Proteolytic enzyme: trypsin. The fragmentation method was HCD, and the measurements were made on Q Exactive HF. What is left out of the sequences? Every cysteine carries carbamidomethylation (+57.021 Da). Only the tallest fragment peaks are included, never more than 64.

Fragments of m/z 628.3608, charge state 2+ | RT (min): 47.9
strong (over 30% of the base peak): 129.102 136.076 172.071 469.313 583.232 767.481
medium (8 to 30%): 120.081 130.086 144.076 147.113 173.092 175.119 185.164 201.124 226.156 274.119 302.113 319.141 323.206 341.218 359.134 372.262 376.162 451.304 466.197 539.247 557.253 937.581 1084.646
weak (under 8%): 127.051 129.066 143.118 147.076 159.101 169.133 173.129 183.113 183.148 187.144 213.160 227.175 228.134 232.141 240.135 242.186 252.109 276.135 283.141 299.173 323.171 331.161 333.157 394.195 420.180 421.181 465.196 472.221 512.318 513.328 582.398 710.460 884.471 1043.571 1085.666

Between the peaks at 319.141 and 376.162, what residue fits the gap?
The step is 57.021; glycine (G) has residue mass 57.021 and matches it.

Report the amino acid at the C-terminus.
Lysine (K)

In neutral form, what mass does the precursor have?
The value is 1254.707 Da, the product of (m/z − 1.00728) and 2.

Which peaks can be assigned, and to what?
147.113 y1, 372.262 y3, 469.313 y4, 582.398 y5, 710.460 y7, 767.481 y8, 937.581 y10, 1084.646 y11, 172.071 b1, 319.141 b2, 376.162 b3, 884.471 b9, 129.102 y1-H2O, 130.086 y1-NH3, 451.304 y4-H2O, 302.113 b2-NH3, 359.134 b3-NH3, 472.221 b4-NH3, 144.076 a1, 129.066 int. GA, 226.156 int. PK, 228.134 int. GIG, 299.173 int. IGGA, 323.206 int. PPK, 120.081 immonium F

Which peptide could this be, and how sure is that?
(carb)-QFGIGGALPPKK [0.85]; anything else [0.15]